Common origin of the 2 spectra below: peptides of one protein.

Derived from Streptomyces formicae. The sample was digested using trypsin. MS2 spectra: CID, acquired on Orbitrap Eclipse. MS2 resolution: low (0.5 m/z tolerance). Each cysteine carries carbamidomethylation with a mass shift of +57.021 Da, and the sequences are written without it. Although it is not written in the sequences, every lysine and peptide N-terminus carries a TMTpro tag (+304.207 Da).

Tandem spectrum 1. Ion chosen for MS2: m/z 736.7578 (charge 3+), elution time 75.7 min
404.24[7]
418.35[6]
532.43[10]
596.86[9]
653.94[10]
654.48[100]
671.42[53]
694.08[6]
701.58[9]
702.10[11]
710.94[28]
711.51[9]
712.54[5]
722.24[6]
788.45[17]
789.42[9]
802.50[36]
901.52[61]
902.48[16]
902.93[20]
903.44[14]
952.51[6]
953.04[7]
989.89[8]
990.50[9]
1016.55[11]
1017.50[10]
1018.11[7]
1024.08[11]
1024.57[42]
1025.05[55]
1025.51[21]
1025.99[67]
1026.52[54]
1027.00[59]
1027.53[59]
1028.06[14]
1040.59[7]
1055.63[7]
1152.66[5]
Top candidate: VGGLKEDLPAGWTTR
Assignment confidence: firm, 99%
Peak annotations: [(404.24, "b1"), (532.43, "b5++"), (654.48, "b7++"), (702.10, "b8-H2O++"), (710.94, "b8++"), (788.45, "y7"), (901.52, "y8"), (902.48, "y8 isotope"), (902.93, "y14++"), (1016.55, "y9")]

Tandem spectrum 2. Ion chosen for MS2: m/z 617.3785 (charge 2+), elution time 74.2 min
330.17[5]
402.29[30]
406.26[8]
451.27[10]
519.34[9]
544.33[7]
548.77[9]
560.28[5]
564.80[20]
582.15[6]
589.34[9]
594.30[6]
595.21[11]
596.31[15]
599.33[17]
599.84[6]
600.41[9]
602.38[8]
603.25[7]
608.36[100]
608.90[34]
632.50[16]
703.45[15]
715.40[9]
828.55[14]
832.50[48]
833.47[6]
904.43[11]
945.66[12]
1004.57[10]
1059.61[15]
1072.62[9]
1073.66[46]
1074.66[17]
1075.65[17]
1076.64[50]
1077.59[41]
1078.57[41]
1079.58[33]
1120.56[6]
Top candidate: TLLAELNR
Assignment confidence: firm, 99%
Peak annotations: [(402.29, "y3"), (406.26, "b1"), (519.34, "b2"), (602.38, "y5"), (608.36, "precursor-H2O++"), (632.50, "b3"), (703.45, "b4"), (715.40, "y6"), (828.55, "y7"), (832.50, "b5"), (833.47, "b5 isotope"), (945.66, "b6"), (1059.61, "b7")]

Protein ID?
NADH-quinone oxidoreductase subunit D (nuoD, A0A291QD97).

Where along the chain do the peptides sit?
TLLAELNR (116-123), VGGLKEDLPAGWTTR (173-187).

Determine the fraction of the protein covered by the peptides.
23 of the 387 residues, or 6%.